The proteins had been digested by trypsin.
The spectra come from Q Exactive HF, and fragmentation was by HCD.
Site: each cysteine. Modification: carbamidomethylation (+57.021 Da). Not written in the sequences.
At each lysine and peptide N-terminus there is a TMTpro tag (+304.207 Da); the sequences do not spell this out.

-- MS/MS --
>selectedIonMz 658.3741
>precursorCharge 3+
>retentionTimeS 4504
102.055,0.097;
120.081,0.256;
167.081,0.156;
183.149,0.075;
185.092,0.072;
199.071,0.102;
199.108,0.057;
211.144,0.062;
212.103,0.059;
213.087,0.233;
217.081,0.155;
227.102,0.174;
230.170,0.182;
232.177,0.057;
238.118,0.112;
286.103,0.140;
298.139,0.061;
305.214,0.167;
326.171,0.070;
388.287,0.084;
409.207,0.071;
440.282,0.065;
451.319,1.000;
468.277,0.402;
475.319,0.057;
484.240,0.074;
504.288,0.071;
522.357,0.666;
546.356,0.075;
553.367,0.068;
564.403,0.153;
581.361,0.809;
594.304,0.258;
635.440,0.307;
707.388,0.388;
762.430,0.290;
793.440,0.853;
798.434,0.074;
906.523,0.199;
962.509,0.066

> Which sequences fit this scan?
- YLPDLTDSELAK	0.99

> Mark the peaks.
- imm(E), 102.06
- int. LP-CO, 183.15
- int. PD-CO, 185.09
- int. TD-H2O, 199.07
- int. LP, 211.14
- int. PD, 213.09
- int. TD, 217.08
- tag ion, 305.21
- int. LPD, 326.17
- a1+, 440.28
- y1+, 451.32
- b1+, 468.28
- y2+, 522.36
- a2+, 553.37
- b2+, 581.36
- y3+, 635.44
- b4+, 793.44
- b5+, 906.52

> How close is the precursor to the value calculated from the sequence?
We calculate m/z 658.3744, so the error is -0.5 ppm.